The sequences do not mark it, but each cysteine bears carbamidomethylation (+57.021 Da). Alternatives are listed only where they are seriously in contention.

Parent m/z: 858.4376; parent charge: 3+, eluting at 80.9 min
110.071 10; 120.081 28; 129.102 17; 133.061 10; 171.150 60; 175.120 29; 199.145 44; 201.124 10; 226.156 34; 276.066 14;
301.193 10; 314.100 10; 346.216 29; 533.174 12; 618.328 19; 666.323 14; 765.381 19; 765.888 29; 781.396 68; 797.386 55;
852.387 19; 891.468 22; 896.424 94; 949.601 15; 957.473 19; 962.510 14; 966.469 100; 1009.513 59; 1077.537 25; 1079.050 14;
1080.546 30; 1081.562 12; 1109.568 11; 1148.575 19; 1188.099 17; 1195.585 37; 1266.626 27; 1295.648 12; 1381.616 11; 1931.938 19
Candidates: {"VVFAPKPPINEDADALDYNTLDR": 0.99}
Mods: none | Precursor error: +3.9 ppm | Explained intensity: 71% | Bond coverage: 13 of 22 | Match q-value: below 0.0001 | From protein: AP complex subunit beta (TGME49_240870, S8GQ34) | Position in protein: 542-564 | Protein's organism: Toxoplasma gondii | Order not fixed by the main ion series: P5-K6, P7-I9, N10-D12, N19-D22
Explained peaks: F immonium = 120.081 | a2 = 171.150 | y1 = 175.120 | b2 = 199.145 | int PK = 226.156 | b3 = 346.216 | y5 = 618.328 | int PPINED = 666.323 | y6 = 781.396 | y7 = 896.424 | b9 = 949.601 | y17-H2O^2 = 957.473 | y17^2 = 966.469 | y8 = 1009.513 | b20-NH3^2 = 1077.537 | y19^2 = 1079.050 | y9 = 1080.546 | y21^2 = 1188.099 | y10 = 1195.585 | y11 = 1266.626 | y17 = 1931.938

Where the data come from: Organism: Toxoplasma gondii ME49. Sample conditions: strain: ME49; extract: in-gel tryptic digest. Proteolytic enzyme: trypsin. MS instrument: Orbitrap Eclipse.